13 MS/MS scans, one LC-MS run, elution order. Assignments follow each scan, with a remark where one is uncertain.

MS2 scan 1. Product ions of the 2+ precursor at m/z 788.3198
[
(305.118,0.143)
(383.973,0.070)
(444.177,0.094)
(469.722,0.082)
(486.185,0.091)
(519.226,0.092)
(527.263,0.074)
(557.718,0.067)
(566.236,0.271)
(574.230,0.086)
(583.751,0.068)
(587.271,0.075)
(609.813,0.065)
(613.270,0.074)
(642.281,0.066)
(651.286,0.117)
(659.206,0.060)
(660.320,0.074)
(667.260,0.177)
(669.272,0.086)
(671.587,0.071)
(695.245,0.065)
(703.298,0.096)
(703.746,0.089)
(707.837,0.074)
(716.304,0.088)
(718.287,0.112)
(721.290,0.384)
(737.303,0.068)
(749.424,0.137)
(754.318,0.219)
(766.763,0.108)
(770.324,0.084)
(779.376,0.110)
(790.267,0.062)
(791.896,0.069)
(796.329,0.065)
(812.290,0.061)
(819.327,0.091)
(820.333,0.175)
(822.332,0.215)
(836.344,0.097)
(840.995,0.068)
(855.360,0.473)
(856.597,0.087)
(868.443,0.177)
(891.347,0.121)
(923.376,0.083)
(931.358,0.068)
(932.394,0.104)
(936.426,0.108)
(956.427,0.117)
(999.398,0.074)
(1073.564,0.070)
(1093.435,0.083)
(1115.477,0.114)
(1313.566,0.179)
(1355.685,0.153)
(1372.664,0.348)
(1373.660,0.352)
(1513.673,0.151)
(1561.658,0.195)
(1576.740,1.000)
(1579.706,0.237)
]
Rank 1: SDASTC[+57.0215]VTSTTC[+57.0215]TGQ
Confidence: low, 60%
Other contenders: something else, low, 40%
Measured neutral mass: 1574.625 Da
Fragment annotation:
444.177	b(5)-H2O
566.236	y(5)
667.260	y(6)
721.290	b(7)
754.318	y(7)
822.332	b(8)
855.360	y(8)
891.347	b(9)-H2O
936.426	y(9)-H2O
1093.435	b(11)-H2O

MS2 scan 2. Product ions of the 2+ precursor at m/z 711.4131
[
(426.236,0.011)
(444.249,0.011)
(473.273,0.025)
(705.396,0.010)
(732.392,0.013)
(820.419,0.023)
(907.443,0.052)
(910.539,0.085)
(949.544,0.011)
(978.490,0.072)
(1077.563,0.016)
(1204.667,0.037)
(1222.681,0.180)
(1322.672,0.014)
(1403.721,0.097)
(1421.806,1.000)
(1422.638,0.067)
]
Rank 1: AKPNTPLAGVPGTAK
Confidence: fairly high, 90%
Elemental formula: C63H108N18O19; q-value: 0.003; Measured neutral mass: 1420.812 Da; Residues whose order the peaks leave open: A1-K2, P3-T5, P6-V10, P11-T13, A14-K15
Fragment annotation:
426.236	NTPL internal
473.273	y(5)
705.396	b(7)-NH3
910.539	y(10)
949.544	b(10)
1204.667	b(13)
1222.681	y(13)
1421.806	prec

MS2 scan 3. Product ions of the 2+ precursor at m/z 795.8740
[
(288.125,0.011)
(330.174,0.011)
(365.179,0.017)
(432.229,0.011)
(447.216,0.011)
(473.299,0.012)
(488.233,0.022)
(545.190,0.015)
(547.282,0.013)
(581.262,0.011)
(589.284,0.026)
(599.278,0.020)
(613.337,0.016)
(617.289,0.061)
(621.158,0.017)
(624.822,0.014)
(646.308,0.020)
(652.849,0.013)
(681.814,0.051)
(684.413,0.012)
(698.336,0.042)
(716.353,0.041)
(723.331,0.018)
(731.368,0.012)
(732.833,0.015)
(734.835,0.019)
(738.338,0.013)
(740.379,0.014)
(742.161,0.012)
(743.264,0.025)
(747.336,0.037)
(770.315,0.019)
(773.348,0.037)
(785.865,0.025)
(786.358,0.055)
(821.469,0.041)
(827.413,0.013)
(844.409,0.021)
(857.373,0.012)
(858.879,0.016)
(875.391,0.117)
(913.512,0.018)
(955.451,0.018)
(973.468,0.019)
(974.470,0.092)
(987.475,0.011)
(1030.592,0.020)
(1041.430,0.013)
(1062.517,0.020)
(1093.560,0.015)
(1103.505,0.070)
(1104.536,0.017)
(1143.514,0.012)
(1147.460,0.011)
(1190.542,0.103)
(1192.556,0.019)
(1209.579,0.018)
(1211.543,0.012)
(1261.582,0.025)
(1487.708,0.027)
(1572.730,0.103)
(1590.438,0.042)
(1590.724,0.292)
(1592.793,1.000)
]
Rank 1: EVTASEVQEDAQQ[+0.9840]R
Confidence: low, 50%
Other contenders: EVTASEVQEDAQ[+0.9840]QR, low, 45%
Measured neutral mass: 1589.733 Da
Fragment annotation (top candidate):
330.174	b(3)
432.229	y(3)
488.233	b(5)
589.284	a(6)
599.278	b(6)-H2O
617.289	b(6)
681.814	y(12)++
698.336	b(7)-H2O
716.353	b(7)
747.336	y(6)
844.409	b(8)
857.373	y(7)-H2O
875.391	y(7)
955.451	b(9)-H2O
973.468	b(9)
974.470	y(8)
1103.505	y(9)
1190.542	y(10)
1261.582	y(11)

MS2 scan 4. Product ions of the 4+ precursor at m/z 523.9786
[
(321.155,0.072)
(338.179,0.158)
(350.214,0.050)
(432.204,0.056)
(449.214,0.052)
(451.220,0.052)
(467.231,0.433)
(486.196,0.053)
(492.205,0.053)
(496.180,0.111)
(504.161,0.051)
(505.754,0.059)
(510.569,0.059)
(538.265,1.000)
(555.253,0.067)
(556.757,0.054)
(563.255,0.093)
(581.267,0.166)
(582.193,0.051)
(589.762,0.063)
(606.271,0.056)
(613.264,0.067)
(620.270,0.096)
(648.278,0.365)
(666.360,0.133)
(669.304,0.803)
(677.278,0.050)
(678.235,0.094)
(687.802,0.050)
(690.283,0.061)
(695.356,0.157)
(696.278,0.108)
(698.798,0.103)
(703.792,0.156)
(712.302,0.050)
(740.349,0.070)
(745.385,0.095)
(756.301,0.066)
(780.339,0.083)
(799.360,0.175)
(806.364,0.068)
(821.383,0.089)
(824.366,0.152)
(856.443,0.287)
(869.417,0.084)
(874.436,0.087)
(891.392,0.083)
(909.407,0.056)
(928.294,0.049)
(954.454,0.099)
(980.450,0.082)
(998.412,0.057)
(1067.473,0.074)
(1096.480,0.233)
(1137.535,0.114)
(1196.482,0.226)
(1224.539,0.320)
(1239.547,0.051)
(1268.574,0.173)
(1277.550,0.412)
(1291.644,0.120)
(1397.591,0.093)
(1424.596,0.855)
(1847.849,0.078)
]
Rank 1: DAENEHKGDVEAEMAEYR
Confidence: fairly high, 90%
Elemental formula: C85H129N25O35S; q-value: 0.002; Measured neutral mass: 2091.885 Da; Residues whose order the peaks leave open: D1-N4, E5-K7, G8-V10, E11-A12, Y17-R18
Fragment annotation:
321.155	y(2)-NH3
338.179	y(2)
449.214	y(3)-H2O
467.231	y(3)
538.265	y(4)
555.253	y(14)+++
648.278	b(12)++
669.304	y(5)
678.235	b(6)-H2O
703.792	b(13)-H2O++
780.339	y(6)-H2O
824.366	b(7)
998.412	y(8)
1277.550	b(12)-H2O
1424.596	b(13)

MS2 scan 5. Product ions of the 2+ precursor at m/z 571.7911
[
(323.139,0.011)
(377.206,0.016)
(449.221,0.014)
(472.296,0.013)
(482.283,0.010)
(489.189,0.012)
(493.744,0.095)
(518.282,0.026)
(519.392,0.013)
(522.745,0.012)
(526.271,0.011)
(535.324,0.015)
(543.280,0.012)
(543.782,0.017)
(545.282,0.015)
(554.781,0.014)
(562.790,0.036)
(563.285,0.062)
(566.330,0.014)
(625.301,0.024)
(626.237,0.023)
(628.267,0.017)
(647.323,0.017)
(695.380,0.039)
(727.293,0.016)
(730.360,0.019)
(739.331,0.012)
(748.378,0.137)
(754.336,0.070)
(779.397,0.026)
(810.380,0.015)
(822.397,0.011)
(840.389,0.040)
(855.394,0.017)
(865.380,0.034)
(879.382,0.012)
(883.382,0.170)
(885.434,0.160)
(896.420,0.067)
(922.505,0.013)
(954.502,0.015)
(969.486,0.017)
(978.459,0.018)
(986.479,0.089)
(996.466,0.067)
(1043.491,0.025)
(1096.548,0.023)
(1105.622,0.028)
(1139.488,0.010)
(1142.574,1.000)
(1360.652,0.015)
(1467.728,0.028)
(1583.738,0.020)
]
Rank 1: GVTHTEEELK
Confidence: high, 99%
Elemental formula: C48H79N13O19; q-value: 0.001; Measured neutral mass: 1141.568 Da; Residues whose order the peaks leave open: none
Fragment annotation:
493.744	y(8)++
518.282	y(4)
543.280	y(9)++
562.790	prec-H2O++
563.285	prec-NH3++
625.301	b(6)
647.323	y(5)
730.360	y(6)-H2O
748.378	y(6)
754.336	b(7)
865.380	b(8)-H2O
883.382	b(8)
885.434	y(7)
978.459	b(9)-H2O
986.479	y(8)
996.466	b(9)
1142.574	prec

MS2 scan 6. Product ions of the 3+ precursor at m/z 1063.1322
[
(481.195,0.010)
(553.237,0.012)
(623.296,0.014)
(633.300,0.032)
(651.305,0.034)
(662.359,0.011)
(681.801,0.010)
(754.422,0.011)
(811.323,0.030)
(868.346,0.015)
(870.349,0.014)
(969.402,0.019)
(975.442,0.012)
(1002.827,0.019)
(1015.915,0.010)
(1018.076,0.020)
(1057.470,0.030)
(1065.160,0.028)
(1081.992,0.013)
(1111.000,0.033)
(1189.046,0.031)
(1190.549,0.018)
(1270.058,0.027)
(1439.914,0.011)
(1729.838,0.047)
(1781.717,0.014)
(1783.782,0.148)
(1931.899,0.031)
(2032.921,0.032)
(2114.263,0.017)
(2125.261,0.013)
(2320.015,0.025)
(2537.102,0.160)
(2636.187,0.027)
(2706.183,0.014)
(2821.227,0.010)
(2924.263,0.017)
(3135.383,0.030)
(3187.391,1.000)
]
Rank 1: TYTDAVC[+57.0215]GTGETPTTVTASQGTN[+0.9840]HAC[+57.0215]AADTK
Confidence: low, 40%
Other contenders: TYTDAVC[+57.0215]GTGETPTTVTASQ[+0.9840]GTNHAC[+57.0215]AADTK, very low, 35%; something else, very low, 25%
Measured neutral mass: 3186.375 Da
Fragment annotation (top candidate):
481.195	b(4)
633.300	b(6)-H2O
651.305	b(6)
811.323	b(7)
868.346	b(8)
969.402	b(9)
1057.470	prec-NH3+++
1189.046	y(24)++
1931.899	y(19)
2032.921	y(20)
2320.015	y(23)
2537.102	y(25)
2636.187	y(26)
3187.391	prec

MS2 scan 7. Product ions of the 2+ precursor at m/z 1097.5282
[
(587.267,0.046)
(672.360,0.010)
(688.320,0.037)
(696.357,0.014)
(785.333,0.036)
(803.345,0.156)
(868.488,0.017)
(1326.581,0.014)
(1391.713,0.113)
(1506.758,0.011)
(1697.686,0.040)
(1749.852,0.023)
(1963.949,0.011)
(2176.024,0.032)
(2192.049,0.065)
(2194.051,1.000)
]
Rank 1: TEDVAATN[+0.9840]PPEAEPVAVEEPK
Confidence: fairly high, 90%
Elemental formula: C94H148N22O38; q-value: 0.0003; Measured neutral mass: 2193.042 Da; Residues whose order the peaks leave open: T1-E2, D3-V4, P9-E13, P14-V15, A16-K21
Fragment annotation:
587.267	b(6)
672.360	y(6)
688.320	b(7)
696.357	y(13)++
785.333	b(8)-H2O
803.345	b(8)
868.488	y(8)
1326.581	b(13)
1391.713	y(13)
1506.758	y(14)
1749.852	y(17)
1963.949	y(19)
2194.051	prec

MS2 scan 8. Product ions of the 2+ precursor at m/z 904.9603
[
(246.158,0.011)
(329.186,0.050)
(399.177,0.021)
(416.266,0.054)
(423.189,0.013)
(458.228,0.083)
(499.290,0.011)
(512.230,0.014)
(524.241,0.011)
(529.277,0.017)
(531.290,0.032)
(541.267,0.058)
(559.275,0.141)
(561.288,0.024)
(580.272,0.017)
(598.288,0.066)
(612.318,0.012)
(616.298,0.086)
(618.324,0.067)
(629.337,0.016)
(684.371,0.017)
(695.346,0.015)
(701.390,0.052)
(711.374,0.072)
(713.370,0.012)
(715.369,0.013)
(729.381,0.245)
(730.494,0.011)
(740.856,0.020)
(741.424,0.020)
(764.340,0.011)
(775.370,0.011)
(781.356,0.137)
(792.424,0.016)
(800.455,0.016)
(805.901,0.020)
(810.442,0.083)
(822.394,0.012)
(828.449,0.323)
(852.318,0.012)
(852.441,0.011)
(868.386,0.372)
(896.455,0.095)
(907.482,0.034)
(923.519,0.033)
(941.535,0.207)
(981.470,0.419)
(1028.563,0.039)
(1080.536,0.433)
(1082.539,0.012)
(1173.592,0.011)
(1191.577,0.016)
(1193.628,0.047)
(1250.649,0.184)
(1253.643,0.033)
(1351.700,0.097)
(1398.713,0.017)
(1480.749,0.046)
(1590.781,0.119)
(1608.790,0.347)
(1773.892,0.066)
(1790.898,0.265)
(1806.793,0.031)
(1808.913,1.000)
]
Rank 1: SLQETGIVLSM[+31.9898]SDGIAR
Confidence: fairly high, 90%
Elemental formula: C74H129N21O29S; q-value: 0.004; Species: Phytophthora nicotianae; Measured neutral mass: 1807.906 Da; Residues whose order the peaks leave open: S1-L2, G14-I15, A16-R17
Fragment annotation:
246.158	y(2)
329.186	b(3)
416.266	y(4)
458.228	b(4)
531.290	y(5)
541.267	b(5)-H2O
559.275	b(5)
598.288	b(6)-H2O
616.298	b(6)
618.324	y(6)
701.390	a(7)
711.374	b(7)-H2O
729.381	b(7)
764.340	y(7)-NH3
781.356	y(7)
800.455	a(8)
810.442	b(8)-H2O
828.449	b(8)
852.441	y(16)-H2O++
868.386	y(8)
896.455	prec-NH3++
923.519	b(9)-H2O
941.535	b(9)
981.470	y(9)
1028.563	b(10)
1080.536	y(10)
1173.592	b(11)-H2O
1193.628	y(11)
1250.649	y(12)
1351.700	y(13)
1480.749	y(14)
1590.781	y(15)-H2O
1608.790	y(15)
1808.913	prec

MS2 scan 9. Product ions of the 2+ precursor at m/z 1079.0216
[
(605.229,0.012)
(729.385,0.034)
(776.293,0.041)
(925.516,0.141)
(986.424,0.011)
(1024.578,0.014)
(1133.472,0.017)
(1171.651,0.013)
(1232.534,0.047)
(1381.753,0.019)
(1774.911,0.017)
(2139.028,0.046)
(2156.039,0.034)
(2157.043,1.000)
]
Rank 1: EC[+57.0215]VDTGNPIM[+15.9949]VPVGPETLGR
Confidence: fairly high, 90%
Elemental formula: C90H149N25O32S2; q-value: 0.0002; Species: Phytophthora nicotianae; Measured neutral mass: 2156.029 Da; Residues whose order the peaks leave open: E1-T5, G6-N7, P8-I9, P12-V13, G14-R20
Fragment annotation:
605.229	b(5)
729.385	y(7)
776.293	b(7)
925.516	y(9)
986.424	b(9)
1024.578	y(10)
1133.472	b(10)
1232.534	b(11)
1381.753	y(13)
2157.043	prec

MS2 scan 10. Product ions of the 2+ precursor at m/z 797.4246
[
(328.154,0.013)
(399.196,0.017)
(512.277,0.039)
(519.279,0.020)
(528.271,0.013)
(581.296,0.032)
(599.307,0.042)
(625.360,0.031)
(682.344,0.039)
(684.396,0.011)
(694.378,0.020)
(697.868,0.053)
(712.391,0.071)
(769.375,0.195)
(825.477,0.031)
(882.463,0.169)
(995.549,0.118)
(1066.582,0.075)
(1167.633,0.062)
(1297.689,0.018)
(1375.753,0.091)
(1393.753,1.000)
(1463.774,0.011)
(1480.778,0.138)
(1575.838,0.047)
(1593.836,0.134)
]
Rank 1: ISPETALISYTEAAK
Confidence: high, 99%
Elemental formula: C71H116N16O25; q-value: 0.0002; Measured neutral mass: 1592.835 Da; Residues whose order the peaks leave open: S2-E4, T11-K15
Fragment annotation:
328.154	PET internal
512.277	PETAL internal
519.279	y(5)
528.271	b(5)
581.296	b(6)-H2O
599.307	b(6)
625.360	PETALI internal
682.344	y(6)
684.396	a(7)
694.378	b(7)-H2O
712.391	b(7)
769.375	y(7)
825.477	b(8)
882.463	y(8)
995.549	y(9)
1066.582	y(10)
1167.633	y(11)
1480.778	y(14)

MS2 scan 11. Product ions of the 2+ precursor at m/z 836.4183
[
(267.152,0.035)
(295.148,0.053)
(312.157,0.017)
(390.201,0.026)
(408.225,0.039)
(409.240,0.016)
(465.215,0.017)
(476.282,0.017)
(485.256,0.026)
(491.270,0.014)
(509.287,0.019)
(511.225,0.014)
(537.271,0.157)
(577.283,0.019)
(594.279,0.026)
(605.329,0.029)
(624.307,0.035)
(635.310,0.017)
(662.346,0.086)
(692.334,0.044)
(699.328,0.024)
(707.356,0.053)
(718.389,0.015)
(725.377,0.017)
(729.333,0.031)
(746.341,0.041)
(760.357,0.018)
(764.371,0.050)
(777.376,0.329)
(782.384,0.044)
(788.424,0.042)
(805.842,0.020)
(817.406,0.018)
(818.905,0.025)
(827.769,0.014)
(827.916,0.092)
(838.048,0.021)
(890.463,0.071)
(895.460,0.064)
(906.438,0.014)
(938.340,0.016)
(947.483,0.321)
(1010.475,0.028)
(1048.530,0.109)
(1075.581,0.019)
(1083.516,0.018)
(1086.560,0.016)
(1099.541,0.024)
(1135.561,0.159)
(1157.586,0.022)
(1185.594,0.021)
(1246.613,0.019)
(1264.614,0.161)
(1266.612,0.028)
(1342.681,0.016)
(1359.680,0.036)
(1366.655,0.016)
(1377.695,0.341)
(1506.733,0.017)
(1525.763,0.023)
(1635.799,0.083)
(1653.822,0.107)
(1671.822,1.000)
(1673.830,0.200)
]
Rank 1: FFIESTGLN[+0.9840]GESTLR
Confidence: high, 99%
Elemental formula: C74H114N18O26; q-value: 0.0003; Measured neutral mass: 1670.822 Da; Residues whose order the peaks leave open: S12-R15
Fragment annotation:
267.152	a(2)
295.148	b(2)
390.201	FIE internal
408.225	b(3)
476.282	y(4)
537.271	b(4)
605.329	y(5)
624.307	b(5)
662.346	y(6)
760.357	y(7)-NH3
764.371	b(7)-H2O
777.376	y(7)
782.384	b(7)
827.916	prec-NH3++
890.463	y(8)
895.460	b(8)
947.483	y(9)
1010.475	b(9)
1048.530	y(10)
1135.561	y(11)
1246.613	y(12)-H2O
1264.614	y(12)
1359.680	y(13)-H2O
1377.695	y(13)
1506.733	y(14)-H2O
1671.822	prec

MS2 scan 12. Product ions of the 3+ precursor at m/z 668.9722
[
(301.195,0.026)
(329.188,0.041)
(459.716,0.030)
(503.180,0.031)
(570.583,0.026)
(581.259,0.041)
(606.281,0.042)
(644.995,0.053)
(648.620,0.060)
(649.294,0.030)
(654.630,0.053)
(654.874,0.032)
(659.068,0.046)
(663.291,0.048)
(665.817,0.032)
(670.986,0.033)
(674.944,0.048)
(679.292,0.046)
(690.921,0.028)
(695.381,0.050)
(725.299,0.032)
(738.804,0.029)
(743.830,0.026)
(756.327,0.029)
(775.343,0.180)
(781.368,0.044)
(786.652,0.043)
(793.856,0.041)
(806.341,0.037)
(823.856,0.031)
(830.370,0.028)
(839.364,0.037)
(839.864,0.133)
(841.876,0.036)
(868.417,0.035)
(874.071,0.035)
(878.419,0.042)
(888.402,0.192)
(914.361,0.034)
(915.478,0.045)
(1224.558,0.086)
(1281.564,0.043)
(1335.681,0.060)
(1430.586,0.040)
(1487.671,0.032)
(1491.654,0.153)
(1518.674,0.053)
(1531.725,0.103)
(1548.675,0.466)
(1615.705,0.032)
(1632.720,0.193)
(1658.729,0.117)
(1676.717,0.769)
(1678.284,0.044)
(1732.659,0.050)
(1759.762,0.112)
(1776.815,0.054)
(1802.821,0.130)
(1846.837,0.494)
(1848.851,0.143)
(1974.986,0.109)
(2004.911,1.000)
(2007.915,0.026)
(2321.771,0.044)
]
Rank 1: unidentified
Measured neutral mass: 2003.895 Da

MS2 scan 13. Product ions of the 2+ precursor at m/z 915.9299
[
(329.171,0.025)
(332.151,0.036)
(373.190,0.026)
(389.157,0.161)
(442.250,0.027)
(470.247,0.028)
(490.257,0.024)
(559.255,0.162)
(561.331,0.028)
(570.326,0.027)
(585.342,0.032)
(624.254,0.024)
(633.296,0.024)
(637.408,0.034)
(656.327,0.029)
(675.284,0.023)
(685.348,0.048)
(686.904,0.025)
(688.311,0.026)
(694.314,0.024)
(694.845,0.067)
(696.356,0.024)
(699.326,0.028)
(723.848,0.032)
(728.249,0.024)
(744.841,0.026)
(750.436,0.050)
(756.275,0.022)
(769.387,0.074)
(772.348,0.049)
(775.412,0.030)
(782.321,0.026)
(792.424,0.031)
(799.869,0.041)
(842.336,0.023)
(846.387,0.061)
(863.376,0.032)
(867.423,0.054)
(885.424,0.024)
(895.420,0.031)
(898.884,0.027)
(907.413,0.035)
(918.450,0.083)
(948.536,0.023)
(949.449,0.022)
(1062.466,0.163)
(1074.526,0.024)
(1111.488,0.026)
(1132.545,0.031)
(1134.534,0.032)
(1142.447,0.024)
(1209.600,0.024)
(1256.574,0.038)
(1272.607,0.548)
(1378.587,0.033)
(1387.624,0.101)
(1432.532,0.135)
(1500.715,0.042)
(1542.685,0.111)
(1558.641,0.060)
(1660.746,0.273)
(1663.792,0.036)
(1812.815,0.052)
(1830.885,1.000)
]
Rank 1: GIC[+57.0215]LDPIDTFNQYM[+15.9949]K
Confidence: high, 99%
Elemental formula: C80H123N19O26S2; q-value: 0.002; Measured neutral mass: 1829.845 Da; Residues whose order the peaks leave open: G1-I2, P6-I7, D8-T9, N11-K15
Fragment annotation:
559.255	b(5)
694.314	y(11)++
699.326	y(5)
769.387	b(7)
846.387	y(6)
907.413	prec-NH3++
1062.466	y(8)
1132.545	b(10)
1272.607	y(10)
1387.624	y(11)
1500.715	y(12)
1660.746	y(13)

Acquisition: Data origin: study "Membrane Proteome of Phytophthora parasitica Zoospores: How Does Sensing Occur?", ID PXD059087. Sample: Phytophthora nicotianae. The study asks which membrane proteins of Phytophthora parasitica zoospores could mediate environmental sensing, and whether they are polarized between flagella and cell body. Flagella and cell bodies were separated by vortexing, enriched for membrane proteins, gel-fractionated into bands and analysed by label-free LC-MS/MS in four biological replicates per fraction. Experimental condition: material: zoospore flagella membrane fraction; time: zoospore stage; medium: V8 liquid medium, then 2% water agar for 7 days, zoospores released in water; extract: membrane-enriched (Mem-PER), SDS-PAGE gel band in-gel tryptic digest. Protease used: trypsin. These spectra were measured on timsTOF Pro.